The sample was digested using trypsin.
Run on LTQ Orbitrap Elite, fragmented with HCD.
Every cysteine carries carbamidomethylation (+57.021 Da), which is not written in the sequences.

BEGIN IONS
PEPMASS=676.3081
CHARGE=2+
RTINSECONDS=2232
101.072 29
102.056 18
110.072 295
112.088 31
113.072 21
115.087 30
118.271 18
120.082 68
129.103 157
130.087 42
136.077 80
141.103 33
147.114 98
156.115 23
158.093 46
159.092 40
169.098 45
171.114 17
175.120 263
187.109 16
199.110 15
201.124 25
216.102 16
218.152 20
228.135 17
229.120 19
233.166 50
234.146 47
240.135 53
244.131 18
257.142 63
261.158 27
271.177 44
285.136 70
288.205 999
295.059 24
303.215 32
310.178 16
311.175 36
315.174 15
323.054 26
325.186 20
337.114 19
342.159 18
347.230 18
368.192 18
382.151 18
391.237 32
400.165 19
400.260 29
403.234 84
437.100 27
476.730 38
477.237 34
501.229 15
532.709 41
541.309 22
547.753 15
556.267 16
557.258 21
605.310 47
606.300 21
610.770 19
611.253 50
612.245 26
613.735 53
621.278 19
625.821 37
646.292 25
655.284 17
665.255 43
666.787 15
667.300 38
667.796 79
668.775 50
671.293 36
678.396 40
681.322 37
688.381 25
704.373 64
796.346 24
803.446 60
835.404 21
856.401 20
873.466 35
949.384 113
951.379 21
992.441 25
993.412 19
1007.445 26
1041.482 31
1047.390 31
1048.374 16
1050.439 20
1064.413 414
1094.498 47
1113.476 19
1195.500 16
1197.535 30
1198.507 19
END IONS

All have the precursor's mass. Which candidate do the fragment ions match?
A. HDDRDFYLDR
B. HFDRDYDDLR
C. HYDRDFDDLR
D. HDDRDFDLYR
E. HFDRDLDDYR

B - HFDRDYDDLR.

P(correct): 99%
Peak annotations: [(110.072, "Imm-H"), (112.088, "Imm-R-NH3"), (120.082, "Imm-F"), (136.077, "Imm-Y"), (158.093, "y1-NH3"), (175.120, "y1"), (201.124, "internal DL-CO"), (229.120, "internal DL"), (257.142, "a2"), (271.177, "y2-NH3"), (285.136, "b2"), (288.205, "y2"), (382.151, "b3-H2O"), (400.165, "b3"), (403.234, "y3"), (476.730, "y7++"), (501.229, "y4-NH3"), (532.709, "b8++"), (556.267, "b4"), (667.300, "prec-H2O++"), (667.796, "prec-NH3++"), (671.293, "b5"), (681.322, "y5"), (796.346, "y6"), (949.384, "b7"), (1047.390, "b8-NH3"), (1064.413, "b8"), (1197.535, "y9-NH3")]